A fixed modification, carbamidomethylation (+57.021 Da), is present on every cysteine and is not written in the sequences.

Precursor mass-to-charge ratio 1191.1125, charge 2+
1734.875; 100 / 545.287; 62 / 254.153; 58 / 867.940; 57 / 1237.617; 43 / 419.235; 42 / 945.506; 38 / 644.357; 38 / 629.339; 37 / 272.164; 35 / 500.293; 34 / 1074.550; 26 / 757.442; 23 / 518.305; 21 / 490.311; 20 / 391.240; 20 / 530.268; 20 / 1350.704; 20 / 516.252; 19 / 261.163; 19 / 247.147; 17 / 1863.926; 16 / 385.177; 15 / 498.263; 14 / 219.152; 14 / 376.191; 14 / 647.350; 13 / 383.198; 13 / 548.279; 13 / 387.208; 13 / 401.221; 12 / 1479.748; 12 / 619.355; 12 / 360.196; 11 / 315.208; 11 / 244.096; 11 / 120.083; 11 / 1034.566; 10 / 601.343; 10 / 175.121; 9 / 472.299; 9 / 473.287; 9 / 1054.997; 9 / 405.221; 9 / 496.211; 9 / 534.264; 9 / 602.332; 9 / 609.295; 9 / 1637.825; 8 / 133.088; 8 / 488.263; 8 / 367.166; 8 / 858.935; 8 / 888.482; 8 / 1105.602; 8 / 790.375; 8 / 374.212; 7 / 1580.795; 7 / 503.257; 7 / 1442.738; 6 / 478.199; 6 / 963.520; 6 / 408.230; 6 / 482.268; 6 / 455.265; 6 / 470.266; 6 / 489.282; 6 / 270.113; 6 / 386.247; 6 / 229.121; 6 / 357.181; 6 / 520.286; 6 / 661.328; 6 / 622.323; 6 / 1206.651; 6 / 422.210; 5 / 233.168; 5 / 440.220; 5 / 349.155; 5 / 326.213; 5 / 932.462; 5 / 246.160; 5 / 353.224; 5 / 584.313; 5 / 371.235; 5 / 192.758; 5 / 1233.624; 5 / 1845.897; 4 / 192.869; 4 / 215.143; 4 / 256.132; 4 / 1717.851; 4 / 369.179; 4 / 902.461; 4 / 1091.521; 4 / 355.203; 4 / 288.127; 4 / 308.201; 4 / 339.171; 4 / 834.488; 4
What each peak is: 120.083 imm(F) | 175.121 y1 | 215.143 internal TI | 219.152 internal FV-CO | 229.121 internal VE | 233.168 internal IF-CO | 246.160 y2 | 247.147 internal FV | 254.153 b3-H2O | 256.132 internal PGT | 261.163 internal IF | 272.164 b3 | 376.191 internal FVE | 383.198 internal VEPG | 385.177 internal EPGT | 391.240 a4 | 401.221 b4-H2O | 419.235 b4 | 488.263 y4 | 490.311 a5 | 498.263 internal PGTEI | 500.293 b5-H2O | 518.305 b5 | 545.287 y5 | 619.355 a6 | 629.339 b6-H2O | 644.357 y6 | 647.350 b6 | 661.328 internal PGTEIY | 757.442 y7 | 858.935 y16-H2O(2+) | 867.940 y16(2+) | 888.482 y8 | 932.462 y17(2+) | 945.506 y9 | 1074.550 y10 | 1237.617 y11 | 1350.704 y12 | 1479.748 y13 | 1580.795 y14 | 1637.825 y15 | 1717.851 y16-NH3 | 1734.875 y16 | 1845.897 y17-H2O | 1863.926 y17
Sequences that fit:
  GTIFVEPGTEIYEGMIVGQNAR - very strong
Molecular formula: C105H165N27O34S
Precursor mass error: +15.6 ppm
Protein: Large ribosomal subunit assembly factor BipA (typA, A0A1D2L7H3)
Position in protein: 512-533
Neutral mass: 2380.210 Da
Residues the ladder does not order: G1-I3, Q19-N20

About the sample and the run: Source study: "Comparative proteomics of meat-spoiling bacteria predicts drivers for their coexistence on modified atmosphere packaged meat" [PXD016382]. Recorded for this sample: material: bacterial cells; medium: meat simulation medium; time: exponential growth phase. The digestion used trypsin. Acquisition: HCD on Q Exactive HF-X.